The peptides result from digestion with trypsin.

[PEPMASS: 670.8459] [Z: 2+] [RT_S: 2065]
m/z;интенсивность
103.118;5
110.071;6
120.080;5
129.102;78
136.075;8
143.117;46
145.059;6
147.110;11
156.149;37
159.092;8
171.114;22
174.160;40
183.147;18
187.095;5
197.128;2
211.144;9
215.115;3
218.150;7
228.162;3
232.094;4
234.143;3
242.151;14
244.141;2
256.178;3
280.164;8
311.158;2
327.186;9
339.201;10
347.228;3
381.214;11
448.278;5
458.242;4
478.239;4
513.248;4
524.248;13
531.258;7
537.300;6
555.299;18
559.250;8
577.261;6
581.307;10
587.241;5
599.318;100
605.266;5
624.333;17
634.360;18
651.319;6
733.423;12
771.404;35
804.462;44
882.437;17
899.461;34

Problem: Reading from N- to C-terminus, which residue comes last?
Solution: K = lysine.

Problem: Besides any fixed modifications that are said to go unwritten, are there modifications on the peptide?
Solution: No.

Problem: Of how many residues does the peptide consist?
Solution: 13 residues long.

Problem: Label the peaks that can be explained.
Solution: 147.110 is y1; 218.150 is y2; 381.214 is y3; 537.300 is y5; 624.333 is y6; 771.404 is y7; 899.461 is y8; 555.299 is y10(2+); 145.059 is b2; 232.094 is b3; 129.102 is y1-H2O; 882.437 is y8-NH3; 339.201 is internal PLQ; 120.080 is immonium F; 136.075 is immonium Y

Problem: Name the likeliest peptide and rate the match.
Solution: SGSPLQFSGVYAK
Match probability: 99%
Close rivals: n/a

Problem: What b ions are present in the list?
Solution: b2 and b3.

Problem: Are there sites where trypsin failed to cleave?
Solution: No site was missed.